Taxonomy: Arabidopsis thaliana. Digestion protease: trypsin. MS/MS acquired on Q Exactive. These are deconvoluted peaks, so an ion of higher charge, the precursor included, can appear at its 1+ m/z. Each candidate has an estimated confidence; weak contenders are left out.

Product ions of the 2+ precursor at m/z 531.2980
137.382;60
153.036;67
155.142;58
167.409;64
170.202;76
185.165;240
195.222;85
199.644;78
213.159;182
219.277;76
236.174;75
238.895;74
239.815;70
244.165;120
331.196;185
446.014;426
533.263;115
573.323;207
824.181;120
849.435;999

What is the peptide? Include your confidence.
VLEFLESPK, probability 99%

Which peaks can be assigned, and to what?
a2: 185.17
b2: 213.16
y2: 244.17
y3: 331.20
y5: 573.32
y7: 849.44

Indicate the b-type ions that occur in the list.
b2.

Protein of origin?
DEK domain-containing chromatin-associated protein 2 (DEK2, Q84JB7), residues 232 to 240 (other genes whose proteins hold it: 2).